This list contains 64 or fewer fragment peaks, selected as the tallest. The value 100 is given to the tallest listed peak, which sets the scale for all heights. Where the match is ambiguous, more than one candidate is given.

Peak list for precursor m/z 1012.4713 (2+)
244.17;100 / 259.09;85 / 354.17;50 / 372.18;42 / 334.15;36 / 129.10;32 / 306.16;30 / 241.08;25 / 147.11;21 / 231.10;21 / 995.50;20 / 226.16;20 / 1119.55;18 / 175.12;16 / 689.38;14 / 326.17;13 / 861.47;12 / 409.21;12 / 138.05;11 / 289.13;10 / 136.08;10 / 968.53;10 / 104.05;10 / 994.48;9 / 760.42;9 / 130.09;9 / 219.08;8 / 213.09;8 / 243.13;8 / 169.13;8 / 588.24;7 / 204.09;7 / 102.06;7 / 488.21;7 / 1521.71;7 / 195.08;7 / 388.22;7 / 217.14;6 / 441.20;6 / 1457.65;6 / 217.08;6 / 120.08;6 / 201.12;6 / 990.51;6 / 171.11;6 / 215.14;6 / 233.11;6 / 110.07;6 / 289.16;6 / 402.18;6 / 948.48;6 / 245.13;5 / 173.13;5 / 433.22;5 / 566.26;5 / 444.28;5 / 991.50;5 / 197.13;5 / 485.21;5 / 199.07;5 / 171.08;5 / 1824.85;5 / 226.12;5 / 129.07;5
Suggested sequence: EELMSSDLEETAGSTSIPK (firm, 99%)
Modifications: none | Formula: C83H138N20O36S | Calculated monoisotopic mass: 2022.9303 Da | Precursor mass error: -1.1 ppm | Share of listed intensity explained: 62% | Cleavages seen: 10 of 18 | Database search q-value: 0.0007 | Source protein: Nucleolar protein 56 (NOP56, O00567) | Species: Homo sapiens | Neutral mass: 2022.928 Da | Stretches of unproven order: M4-L8, G13-T15, S16-I17
Assigned peaks: 102.06 a1 | 104.05 immonium M | 129.07 int(AG) | 129.10 y1-H2O | 130.09 y1-NH3 | 147.11 y1 | 173.13 int(SI-CO) | 201.12 int(SI) | 215.14 int(EL-CO) | 217.14 int(LM-CO) | 219.08 int(MS) | 226.16 y2-H2O | 231.10 a2 | 241.08 b2-H2O | 243.13 int(EL) | 244.17 y2 | 245.13 int(LM) | 259.09 b2 | 354.17 b3-H2O | 372.18 b3 | 444.28 y4 | 485.21 b4-H2O | 689.38 y7 | 760.42 y8 | 861.47 y9 | 990.51 y10 | 1119.55 y11

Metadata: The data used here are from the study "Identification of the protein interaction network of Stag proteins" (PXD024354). Biological source: Homo sapiens. Sample details: strain: HCT116 RAD21-mAID-mClover OsTIR1; material: chromatin-bound protein immunoprecipitate. The digestion used trypsin. Note that the instrument was Q Exactive. Fragments with a clear isotope pattern were recalculated as singly charged ions.